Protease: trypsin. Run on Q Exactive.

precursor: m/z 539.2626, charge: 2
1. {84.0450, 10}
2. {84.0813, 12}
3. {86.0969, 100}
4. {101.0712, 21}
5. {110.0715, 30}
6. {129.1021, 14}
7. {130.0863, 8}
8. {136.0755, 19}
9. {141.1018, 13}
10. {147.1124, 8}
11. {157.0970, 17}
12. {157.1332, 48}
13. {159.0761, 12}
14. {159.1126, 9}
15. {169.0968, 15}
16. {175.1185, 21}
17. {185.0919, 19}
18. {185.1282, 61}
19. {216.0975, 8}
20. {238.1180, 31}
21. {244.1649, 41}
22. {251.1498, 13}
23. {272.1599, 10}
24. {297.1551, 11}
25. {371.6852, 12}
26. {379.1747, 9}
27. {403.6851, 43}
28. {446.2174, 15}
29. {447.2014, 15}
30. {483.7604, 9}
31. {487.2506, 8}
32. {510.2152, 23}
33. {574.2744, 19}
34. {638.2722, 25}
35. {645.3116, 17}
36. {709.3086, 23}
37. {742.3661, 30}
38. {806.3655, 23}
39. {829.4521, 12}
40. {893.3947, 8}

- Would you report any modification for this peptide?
  The answer is yes: oxidation on M9.

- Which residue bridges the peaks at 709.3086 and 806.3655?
  The gap comes to 97.0569. The residue that fits is proline (P), residue mass 97.0528.

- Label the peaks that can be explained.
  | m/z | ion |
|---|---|
| 175.12 | y1 +R |
| 379.17 | y3 +GM(ox) |
| 510.22 | y4 +M |
| 638.27 | y5 +Q |
| 709.31 | y6 +A |
| 806.37 | y7 +P |
| 403.69 | y7^2 |
| 893.39 | y8 +S |
| 447.20 | y8^2 |
| 185.13 | b2 +LA |
| 272.16 | b3 +S |
| 446.22 | y4-CH4SO |
| 574.27 | y5-CH4SO |
| 645.31 | y6-CH4SO |
| 742.37 | y7-CH4SO |
| 371.69 | y7-CH4SO^2 |
| 157.13 | a2 |
| 244.16 | a3 |
| 141.10 | internal PA-CO |
| 157.10 | internal SP-CO |
| 159.08 | internal AS |
| 169.10 | internal PA |
| 185.09 | internal SP |
| 297.16 | internal PAQ |
| 84.05 | immonium Q-NH3 |
| 86.10 | immonium L/I |
| 101.07 | immonium Q |

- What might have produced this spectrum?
  LASPAQMGM(ox)R
Assignment confidence: highly likely, 95%

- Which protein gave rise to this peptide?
  chymotrypsin (CTRB2, A0A671VC77), residues 154 to 163; it is shared, with other genes numbering 1.